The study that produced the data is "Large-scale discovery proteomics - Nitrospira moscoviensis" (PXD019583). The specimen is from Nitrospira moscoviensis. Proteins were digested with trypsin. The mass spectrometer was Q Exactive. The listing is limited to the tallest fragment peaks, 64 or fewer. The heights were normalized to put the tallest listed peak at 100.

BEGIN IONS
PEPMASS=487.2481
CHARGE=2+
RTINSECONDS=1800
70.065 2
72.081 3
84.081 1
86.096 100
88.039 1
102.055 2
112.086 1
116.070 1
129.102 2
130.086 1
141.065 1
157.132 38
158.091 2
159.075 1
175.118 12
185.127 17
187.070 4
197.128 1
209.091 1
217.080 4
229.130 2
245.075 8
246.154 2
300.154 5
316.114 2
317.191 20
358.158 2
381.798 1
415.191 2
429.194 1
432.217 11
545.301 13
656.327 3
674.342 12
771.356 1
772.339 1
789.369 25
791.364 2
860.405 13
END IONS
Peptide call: LADELDAAR 99%
Modified residues: none
Elemental formula: C40H68N12O16
Cleavages seen: 8 of 8
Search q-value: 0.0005
From protein: Putative Outer membrane protein, OmpA/MotB family (NITMOv2_0198, A0A0K2G6R5)
Protein positions: 64-72
Species: Nitrospira moscoviensis
Order not fixed by the main ion series: none
What each peak is: [(175.118, "y1"), (246.154, "y2"), (317.191, "y3"), (432.217, "y4"), (545.301, "y5"), (674.342, "y6"), (789.369, "y7"), (860.405, "y8"), (185.127, "b2"), (300.154, "b3"), (429.194, "b4"), (158.091, "y1-NH3"), (229.130, "y2-NH3"), (415.191, "y4-NH3"), (656.327, "y6-H2O"), (771.356, "y7-H2O"), (772.339, "y7-NH3"), (157.132, "a2"), (159.075, "internal-AD-CO"), (187.070, "internal-AD"), (217.080, "internal-DE-CO"), (245.075, "internal-DE"), (316.114, "internal-ADE"), (358.158, "internal-DEL"), (86.096, "imm(L/I)"), (88.039, "imm(D)"), (102.055, "imm(E)"), (112.086, "imm(R-NH3)")]